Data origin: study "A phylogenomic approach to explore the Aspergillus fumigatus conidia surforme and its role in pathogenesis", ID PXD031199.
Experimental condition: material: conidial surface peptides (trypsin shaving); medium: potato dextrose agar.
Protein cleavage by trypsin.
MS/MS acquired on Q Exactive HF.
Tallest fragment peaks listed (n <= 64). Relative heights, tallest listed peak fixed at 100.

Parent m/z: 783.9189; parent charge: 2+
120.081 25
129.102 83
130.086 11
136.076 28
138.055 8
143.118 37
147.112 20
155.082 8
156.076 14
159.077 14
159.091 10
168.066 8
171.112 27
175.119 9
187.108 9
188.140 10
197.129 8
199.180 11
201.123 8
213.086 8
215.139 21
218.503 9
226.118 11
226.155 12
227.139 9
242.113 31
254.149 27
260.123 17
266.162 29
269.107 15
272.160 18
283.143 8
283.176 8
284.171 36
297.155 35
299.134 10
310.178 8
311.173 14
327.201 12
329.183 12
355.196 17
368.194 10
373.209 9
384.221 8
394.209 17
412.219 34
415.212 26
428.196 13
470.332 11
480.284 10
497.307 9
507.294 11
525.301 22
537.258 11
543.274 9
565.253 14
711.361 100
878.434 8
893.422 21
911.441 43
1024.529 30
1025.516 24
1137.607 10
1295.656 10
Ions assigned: y6 (711.36); y1-H2O (129.10); y8 (911.44); a2 (143.12); y2 (284.17); int PAQ (297.16); b5-H2O (412.22); int TGT-H2O (242.11); y9 (1024.53); y2-H2O (266.16); b3-H2O (254.15); b2 (171.11); y3 (415.21); b6-H2O (525.30); int LT (215.14); y8-H2O (893.42); y1 (147.11); b3 (272.16); int TGT (260.12); int MH (269.11); int TG (159.08); int PAQMH (565.25); b4-H2O (311.17); int PAQM (428.20); b4 (329.18); y1-NH3 (130.09); int APAQ (368.19); y12 (1295.66); y10 (1137.61); y4 (543.27); int LTGT (373.21); int LT-H2O (197.13)
Proposed sequence: GLTGTLIEAPAQMHK, 0.99
Mods: none | Elemental formula: C68H115N19O21S | Mass error: -0.2 ppm | Intensity explained: 69% | Backbone bonds with an ion: 11 of 14 | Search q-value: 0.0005 | Source protein: Multicopper oxidase abr1 (abr1, Q4WZB4) | Location: 493-507 | Measured neutral mass: 1565.823 Da | Stretches of unproven order: G1-L2, E8-A9, P10-A11